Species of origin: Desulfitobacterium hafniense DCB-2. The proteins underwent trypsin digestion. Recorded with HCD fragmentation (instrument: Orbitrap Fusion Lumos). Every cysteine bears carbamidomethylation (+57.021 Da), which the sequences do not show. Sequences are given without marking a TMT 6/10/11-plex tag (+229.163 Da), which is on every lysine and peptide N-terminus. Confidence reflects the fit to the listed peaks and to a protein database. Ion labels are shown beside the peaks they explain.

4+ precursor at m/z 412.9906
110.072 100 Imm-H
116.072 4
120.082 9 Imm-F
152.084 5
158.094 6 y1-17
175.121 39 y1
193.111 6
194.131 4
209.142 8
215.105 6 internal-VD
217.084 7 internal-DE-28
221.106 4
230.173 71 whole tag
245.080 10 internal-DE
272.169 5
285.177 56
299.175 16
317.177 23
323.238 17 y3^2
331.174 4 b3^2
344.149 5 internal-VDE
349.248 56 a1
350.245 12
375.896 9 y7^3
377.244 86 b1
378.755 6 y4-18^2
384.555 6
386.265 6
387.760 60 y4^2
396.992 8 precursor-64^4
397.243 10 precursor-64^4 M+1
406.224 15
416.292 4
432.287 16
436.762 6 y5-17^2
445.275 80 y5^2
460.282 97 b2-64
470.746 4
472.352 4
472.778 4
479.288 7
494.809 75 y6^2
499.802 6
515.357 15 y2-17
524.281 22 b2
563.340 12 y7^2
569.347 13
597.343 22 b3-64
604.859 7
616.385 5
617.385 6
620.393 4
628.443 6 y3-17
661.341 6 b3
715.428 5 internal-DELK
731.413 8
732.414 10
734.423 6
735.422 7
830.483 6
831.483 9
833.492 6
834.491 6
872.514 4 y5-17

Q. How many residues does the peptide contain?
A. Peptide length = 9 residues.

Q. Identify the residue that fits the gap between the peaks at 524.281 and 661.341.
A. Measured gap 137.060 versus residue mass 137.059: a match to histidine (H).

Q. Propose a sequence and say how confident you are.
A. FM(ox)HVDELKR
Match confidence: secure

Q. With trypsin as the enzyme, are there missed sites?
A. The count is 1, after K8.

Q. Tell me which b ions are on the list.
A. b1, b2 and b3.

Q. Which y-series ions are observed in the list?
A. y1, y3, y4, y5, y6 and y7.

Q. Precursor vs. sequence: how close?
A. The m/z should be 412.9866 in theory, so the error is +9.7 ppm.